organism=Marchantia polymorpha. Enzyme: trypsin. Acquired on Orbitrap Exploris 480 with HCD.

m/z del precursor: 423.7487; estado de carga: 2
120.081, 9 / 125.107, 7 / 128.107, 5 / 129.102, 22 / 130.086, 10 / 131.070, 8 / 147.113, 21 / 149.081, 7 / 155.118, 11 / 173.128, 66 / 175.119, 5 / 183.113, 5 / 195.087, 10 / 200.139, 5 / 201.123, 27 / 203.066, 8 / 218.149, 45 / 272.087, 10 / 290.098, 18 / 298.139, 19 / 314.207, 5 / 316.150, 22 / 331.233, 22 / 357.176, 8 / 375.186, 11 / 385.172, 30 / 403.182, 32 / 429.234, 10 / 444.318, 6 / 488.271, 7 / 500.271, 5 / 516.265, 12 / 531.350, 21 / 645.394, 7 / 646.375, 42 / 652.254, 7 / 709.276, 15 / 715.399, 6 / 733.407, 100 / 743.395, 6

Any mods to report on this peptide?
No modifications to list.

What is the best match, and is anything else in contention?
LSDSLIAK [0.99]

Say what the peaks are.
733.407 -> y7; 173.128 -> a2; 218.149 -> y2; 646.375 -> y6; 403.182 -> b4; 385.172 -> b4-H2O; 201.123 -> b2; 129.102 -> y1-H2O; 316.150 -> b3; 331.233 -> y3; 531.350 -> y5; 147.113 -> y1; 298.139 -> b3-H2O; 290.098 -> int. SDS; 516.265 -> b5; 375.186 -> a4; 272.087 -> int. SDS-H2O; 130.086 -> y1-NH3; 429.234 -> int. DSLI; 203.066 -> int. SD; 488.271 -> a5; 715.399 -> y7-H2O; 444.318 -> y4; 183.113 -> b2-H2O; 200.139 -> y2-H2O; 314.207 -> y3-NH3

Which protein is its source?
W2 domain-containing protein (Mp_1g04800, A0AAF6ALK0), residues 171 to 178 (not unique: other genes encoding it, 1).

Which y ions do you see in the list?
y1, y2, y3, y4, y5, y6 and y7.